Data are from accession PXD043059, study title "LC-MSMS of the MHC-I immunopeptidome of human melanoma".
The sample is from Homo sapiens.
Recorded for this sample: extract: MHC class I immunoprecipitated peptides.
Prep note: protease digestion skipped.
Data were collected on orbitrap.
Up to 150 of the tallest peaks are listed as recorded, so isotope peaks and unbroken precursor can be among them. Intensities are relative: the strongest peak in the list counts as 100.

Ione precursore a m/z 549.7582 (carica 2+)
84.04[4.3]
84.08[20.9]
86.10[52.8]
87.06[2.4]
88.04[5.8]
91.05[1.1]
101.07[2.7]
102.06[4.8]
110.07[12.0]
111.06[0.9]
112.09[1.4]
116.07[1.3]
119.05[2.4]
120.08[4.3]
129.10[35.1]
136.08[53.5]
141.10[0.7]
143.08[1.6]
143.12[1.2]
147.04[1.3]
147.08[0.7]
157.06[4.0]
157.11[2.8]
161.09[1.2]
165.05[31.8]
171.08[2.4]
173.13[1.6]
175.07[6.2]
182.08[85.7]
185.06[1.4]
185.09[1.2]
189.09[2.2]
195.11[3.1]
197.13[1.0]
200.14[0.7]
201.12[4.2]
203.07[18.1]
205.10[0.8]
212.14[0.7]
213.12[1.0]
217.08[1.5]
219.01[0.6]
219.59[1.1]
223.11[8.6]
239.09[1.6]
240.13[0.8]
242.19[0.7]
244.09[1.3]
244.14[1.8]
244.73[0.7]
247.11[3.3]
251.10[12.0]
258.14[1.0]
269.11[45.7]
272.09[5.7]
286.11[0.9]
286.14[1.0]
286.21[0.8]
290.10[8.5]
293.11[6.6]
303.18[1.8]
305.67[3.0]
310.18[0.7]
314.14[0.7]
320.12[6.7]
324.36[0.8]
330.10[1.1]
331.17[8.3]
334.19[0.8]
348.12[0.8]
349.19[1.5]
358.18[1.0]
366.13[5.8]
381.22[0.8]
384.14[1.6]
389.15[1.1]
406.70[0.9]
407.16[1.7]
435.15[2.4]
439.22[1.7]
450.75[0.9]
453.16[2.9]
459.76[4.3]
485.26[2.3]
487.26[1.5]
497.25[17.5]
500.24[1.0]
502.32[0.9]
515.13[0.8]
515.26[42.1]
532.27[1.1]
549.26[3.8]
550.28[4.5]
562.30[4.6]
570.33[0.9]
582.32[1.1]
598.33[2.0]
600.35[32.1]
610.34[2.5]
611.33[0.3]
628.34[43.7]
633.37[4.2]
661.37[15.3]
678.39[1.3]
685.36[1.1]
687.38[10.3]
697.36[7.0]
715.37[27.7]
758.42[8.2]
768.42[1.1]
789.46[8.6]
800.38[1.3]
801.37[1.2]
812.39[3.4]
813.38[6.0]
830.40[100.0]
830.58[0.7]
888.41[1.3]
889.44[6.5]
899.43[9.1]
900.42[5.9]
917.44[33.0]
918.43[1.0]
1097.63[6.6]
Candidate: RSSPSLSDSY (0.99)
Modified residues: none
Chemical formula: C45H71N13O19
Cleavages seen: 7 of 9
Protein: GRB10-interacting GYF protein 1 (GIGYF1, O75420)
Protein positions: 861-870
Organism: Homo sapiens
Residues the ladder does not order: R1-S2, P4-S5
Explained peaks: 830.40 [b8]; 182.08 [y1]; 136.08 [Imm-Y]; 86.10 [Imm-L/I]; 269.11 [y2]; 628.34 [b6]; 515.26 [b5]; 917.44 [b9]; 600.35 [a6]; 715.37 [b7]; 203.07 [int SD]; 497.25 [b5-H2O]; 251.10 [y2-H2O]; 687.38 [a7]; 899.43 [b9-H2O]; 290.10 [int SDS]; 331.17 [b3]; 697.36 [b7-H2O]; 889.44 [a9]; 175.07 [int SS]; 813.38 [b8-NH3]; 900.42 [b9-NH3]; 366.13 [y3-H2O]; 88.04 [Imm-D]; 272.09 [int SDS-H2O]; 201.12 [int SL]; 157.06 [int SS-H2O]; 812.39 [b8-H2O]; 305.67 [b6-H2O(2+)]; 453.16 [y4-H2O]; 610.34 [b6-H2O]; 244.14 [b2]; 303.18 [a3]; 173.13 [int SL-CO]; 384.14 [y3]; 487.26 [a5]; 349.19 [b7-H2O(2+)]; 185.06 [int SD-H2O]; 112.09 [Imm-R-NH3]; 185.09 [int SP]; 918.43 [b9 M+1]; 500.24 [int PSLSD]; 406.70 [b8-H2O(2+)]; 314.14 [b3-NH3]; 147.08 [int SS-CO]